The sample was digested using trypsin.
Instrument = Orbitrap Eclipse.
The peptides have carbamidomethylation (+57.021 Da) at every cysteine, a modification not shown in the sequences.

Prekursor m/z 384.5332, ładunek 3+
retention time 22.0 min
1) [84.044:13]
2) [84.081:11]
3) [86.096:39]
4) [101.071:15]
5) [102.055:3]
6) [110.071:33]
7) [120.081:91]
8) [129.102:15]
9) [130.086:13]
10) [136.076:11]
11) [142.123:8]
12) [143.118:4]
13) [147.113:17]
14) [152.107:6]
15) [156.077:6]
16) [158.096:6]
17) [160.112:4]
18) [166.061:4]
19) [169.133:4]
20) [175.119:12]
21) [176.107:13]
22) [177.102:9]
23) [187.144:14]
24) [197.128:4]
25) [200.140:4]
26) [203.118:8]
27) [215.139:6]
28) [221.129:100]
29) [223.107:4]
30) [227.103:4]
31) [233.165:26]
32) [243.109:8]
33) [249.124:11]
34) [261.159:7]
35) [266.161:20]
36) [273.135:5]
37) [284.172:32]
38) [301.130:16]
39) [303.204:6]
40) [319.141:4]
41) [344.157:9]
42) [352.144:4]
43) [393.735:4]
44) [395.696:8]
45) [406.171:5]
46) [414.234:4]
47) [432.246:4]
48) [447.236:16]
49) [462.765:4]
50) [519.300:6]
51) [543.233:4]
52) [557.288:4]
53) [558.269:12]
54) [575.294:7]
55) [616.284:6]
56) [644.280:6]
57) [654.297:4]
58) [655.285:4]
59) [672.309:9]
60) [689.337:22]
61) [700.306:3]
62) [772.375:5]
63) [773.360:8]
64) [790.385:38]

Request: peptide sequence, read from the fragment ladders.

The neutral mass of the precursor (m/z 384.5332, 3+) is 1150.578 Da.

y series (read from the C-terminus; start 19.018, water plus a proton):
y1 147.113: +128.095 = K
y2 284.172: +137.059 = H
y3 447.236: +163.064 = Y
y4 575.294: +128.058 = Q
y5 689.337: +114.043 = N
y6 790.385: +101.048 = T
From the final y ion to the full peptide (MH+): 361.20 = residues left unassigned

That gives [361.20]TNQYHK; these steps do not settle the rest.

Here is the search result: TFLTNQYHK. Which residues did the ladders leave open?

TFL accounts for the 361.20 gap (calc. 361.200).
Calculated mass 1150.577 Da; observed 1150.578 Da.

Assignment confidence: 99%
Fragment assignments: a(2) = 221.129 | Imm-F = 120.081 | Imm-L/I = 86.096 | y(6) = 790.385 | Imm-H = 110.071 | y(2) = 284.172 | int(FL-CO) = 233.165 | y(5) = 689.337 | y(2)-H2O = 266.161 | y(1) = 147.113 | int(YH) = 301.130 | y(3) = 447.236 | y(1)-H2O = 129.102 | Imm-Q = 101.071 | int(LT-CO) = 187.144 | y(1)-NH3 = 130.086 | Imm-Q-NH3 = 84.044 | y(4)-NH3 = 558.269 | b(2) = 249.124 | Imm-K-NH3 = 84.081 | Imm-Y = 136.076 | int(TNQ) = 344.157 | y(5)-NH3 = 672.309 | int(NQ) = 243.109 | y(6)²⁺ = 395.696 | y(6)-NH3 = 773.360 | int(FL) = 261.159 | y(4) = 575.294 | int(LT) = 215.139 | y(6)-H2O = 772.375 | int(NQY) = 406.171 | int(YH-CO) = 273.135 | int(LT-H2O) = 197.128 | y(4)-H2O = 557.288 | int(NQYH) = 543.233